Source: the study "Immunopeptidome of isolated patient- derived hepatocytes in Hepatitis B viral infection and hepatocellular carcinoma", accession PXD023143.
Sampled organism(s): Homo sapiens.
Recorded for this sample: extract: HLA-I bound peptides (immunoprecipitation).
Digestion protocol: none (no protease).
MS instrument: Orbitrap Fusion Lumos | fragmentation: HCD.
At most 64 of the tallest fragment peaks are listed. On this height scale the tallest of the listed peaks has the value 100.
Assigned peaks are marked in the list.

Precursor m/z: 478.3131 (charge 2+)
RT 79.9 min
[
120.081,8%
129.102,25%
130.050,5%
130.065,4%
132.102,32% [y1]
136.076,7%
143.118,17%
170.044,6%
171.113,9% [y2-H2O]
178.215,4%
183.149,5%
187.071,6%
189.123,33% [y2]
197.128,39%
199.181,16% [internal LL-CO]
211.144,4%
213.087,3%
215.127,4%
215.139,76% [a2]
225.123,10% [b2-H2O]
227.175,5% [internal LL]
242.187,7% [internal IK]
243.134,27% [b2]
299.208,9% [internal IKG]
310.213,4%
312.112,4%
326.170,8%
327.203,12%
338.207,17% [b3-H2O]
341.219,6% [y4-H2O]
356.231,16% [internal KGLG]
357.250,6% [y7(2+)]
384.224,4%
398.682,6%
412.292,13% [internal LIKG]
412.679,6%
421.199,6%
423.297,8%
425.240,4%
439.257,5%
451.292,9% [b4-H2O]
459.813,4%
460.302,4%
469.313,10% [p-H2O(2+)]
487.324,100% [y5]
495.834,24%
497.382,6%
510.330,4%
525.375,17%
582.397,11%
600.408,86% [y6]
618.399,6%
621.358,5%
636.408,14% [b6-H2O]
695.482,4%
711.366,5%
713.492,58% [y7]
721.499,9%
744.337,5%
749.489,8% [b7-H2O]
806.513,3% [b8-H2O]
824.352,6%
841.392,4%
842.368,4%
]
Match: ELLIKGLGL
Estimated probability: 99%
Modified residues: none
Monoisotopic mass: 954.6114 Da
Precursor error: +0.3 ppm
Intensity explained: 64%
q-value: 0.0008
Taxon: Homo sapiens
Precursor neutral mass: 954.612 Da